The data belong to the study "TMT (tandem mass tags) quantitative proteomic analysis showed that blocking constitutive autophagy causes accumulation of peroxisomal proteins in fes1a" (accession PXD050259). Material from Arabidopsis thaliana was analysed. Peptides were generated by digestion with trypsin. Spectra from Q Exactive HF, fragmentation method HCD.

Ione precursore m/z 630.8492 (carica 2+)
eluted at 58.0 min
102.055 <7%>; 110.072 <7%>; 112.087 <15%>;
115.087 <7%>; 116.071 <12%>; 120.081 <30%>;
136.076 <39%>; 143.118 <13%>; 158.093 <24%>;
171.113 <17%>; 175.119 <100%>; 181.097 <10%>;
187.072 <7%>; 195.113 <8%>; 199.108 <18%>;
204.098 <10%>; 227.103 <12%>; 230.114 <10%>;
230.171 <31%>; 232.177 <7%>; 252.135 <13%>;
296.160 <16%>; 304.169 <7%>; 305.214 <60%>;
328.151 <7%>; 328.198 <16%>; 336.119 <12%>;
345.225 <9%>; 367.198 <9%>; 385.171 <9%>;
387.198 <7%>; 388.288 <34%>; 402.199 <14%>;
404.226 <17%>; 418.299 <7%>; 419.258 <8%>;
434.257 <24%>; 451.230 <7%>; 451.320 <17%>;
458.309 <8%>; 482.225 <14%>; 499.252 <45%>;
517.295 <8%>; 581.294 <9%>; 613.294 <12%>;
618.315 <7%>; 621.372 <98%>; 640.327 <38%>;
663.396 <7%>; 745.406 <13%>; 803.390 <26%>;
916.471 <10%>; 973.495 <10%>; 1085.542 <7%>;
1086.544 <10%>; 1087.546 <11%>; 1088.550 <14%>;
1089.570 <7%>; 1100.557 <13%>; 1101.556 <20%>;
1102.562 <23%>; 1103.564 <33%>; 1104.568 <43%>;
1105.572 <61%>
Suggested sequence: (+304.21)-YGDYIGIR
Reliability: firm, 99%
Alternatives: none found
Elemental formula: C52[13C]7H90N12[15N]2O16
Precursor error: +0.3 ppm
Intensity explained: 38%
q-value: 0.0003
Observed mass: 1259.684 Da
Order taken from the database: Y1-D3
Interpreted peaks:
- imm(R-NH3), 112.09
- imm(Y), 136.08
- y(1)-NH3, 158.09
- y(1), 175.12
- intact tag, 305.21
- y(3)-NH3, 328.20
- internal GDY, 336.12
- y(3), 345.23
- y(4), 458.31
- y(5), 621.37
- b(3), 640.33
- b(4), 803.39
- b(5), 916.47
- b(6), 973.50